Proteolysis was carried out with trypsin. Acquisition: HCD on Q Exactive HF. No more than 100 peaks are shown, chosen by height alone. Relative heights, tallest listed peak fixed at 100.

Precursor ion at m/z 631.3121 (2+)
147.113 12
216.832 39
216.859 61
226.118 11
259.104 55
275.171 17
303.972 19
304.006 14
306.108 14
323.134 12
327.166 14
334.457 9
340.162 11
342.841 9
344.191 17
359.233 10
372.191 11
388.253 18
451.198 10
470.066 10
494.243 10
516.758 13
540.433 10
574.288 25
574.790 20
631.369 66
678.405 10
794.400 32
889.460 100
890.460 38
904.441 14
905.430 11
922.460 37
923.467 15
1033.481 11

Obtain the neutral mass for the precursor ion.
1260.610 Da, calculated as (m/z − 1.00728) × 2.

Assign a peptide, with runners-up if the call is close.
NPQQYQDLGAK
Estimated confidence: almost certain

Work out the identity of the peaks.
147.113,y1
275.171,y3
323.134,b3-NH3
340.162,b3
388.253,y4
516.758,y9-H2O++
574.288,y10++
574.790,y10++ isotope
794.400,y7
904.441,y8-H2O
905.430,y8-NH3
922.460,y8
923.467,y8 isotope
1033.481,y9-NH3

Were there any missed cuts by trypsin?
The peptide contains none.

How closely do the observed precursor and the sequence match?
theoretical_mz=631.3122; error=-0.2 ppm.